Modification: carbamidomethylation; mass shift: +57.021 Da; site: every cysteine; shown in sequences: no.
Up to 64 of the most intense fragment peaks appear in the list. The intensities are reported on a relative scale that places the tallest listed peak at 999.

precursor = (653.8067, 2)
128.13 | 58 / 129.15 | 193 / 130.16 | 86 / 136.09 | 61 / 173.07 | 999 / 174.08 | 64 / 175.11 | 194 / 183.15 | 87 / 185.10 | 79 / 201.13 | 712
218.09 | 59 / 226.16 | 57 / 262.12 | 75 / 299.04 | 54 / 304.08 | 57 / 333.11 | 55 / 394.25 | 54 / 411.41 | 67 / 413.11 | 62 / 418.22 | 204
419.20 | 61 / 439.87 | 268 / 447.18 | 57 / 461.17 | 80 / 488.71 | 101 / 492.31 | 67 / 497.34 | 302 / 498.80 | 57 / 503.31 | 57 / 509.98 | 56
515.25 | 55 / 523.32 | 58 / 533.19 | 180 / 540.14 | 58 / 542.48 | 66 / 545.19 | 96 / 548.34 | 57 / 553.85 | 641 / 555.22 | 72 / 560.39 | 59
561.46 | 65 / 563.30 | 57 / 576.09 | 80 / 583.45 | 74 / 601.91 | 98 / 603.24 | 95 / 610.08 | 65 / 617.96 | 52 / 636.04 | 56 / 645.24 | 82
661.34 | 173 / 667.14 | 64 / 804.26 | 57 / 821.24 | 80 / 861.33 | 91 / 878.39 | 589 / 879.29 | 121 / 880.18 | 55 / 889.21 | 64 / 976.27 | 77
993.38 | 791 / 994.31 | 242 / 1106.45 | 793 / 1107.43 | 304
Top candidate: TVIDGCKDNER, probability 0.99
Mods: only the fixed ones; Formula: C51H87N17O21S; Mass error: +0.4 ppm; Matched intensity: 71%; Cleavages seen: 10 of 10; Order not shown by the fragments: none
Explained peaks: 173.07 a2 | 175.11 y1 | 183.15 b2-H2O | 201.13 b2 | 304.08 y2 | 418.22 y3 | 419.20 y3+i | 439.87 y7(2+) | 497.34 y8(2+) | 515.25 y4-H2O | 533.19 y4 | 553.85 y9(2+) | 603.24 y10(2+) | 661.34 y5 | 804.26 y6-NH3 | 821.24 y6 | 861.33 y7-NH3 | 878.39 y7 | 879.29 y7+i | 993.38 y8 | 994.31 y8+i | 1106.45 y9 | 1107.43 y9+i

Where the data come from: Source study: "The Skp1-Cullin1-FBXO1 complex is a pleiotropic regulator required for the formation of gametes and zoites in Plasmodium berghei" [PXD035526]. Sample: Plasmodium berghei anka. Experimental condition: strain: ANKA; extract: anti-HA co-immunoprecipitation. Low-resolution MS/MS; allow 0.5 m/z on fragment masses.